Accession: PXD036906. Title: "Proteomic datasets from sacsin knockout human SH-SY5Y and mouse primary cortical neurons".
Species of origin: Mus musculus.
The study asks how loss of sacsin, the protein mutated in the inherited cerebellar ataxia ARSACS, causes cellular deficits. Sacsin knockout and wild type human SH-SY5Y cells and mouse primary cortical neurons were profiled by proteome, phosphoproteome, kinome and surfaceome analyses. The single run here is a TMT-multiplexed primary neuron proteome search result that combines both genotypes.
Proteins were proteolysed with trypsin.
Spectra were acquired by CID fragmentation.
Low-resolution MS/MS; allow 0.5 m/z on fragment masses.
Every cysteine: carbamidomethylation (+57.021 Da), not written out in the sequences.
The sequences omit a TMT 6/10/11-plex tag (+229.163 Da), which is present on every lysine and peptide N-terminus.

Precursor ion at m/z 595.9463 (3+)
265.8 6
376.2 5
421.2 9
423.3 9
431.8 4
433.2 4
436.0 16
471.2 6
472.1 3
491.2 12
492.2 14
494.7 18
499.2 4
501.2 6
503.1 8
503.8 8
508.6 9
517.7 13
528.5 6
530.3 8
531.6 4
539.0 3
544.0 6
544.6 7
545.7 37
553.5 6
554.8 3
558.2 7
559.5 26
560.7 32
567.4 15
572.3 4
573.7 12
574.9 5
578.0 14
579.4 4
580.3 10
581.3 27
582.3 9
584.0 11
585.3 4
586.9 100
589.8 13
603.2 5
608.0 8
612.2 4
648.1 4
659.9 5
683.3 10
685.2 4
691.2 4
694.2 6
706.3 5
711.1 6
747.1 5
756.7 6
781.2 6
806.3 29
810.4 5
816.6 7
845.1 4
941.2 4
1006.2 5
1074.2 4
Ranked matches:
1) EGQWDCSLCFVR | fairly confident
Modifications: only the fixed ones
Monoisotopic mass: 1784.8177 Da
Matched intensity: 14%
Source protein: E3 SUMO-protein ligase RanBP2 (Ranbp2, Q9ERU9)
Location: 1559-1570
Order not fixed by the main ion series: E1-D5, C6-L8, F10-V11
Assigned peaks:
| m/z | ion |
|---|---|
| 421.2 | y3 |
| 581.3 | y4 |
| 423.3 | b5^2 |
| 683.3 | b9^2 |
| 806.3 | b11^2 |
| 582.3 | y4 M+1 |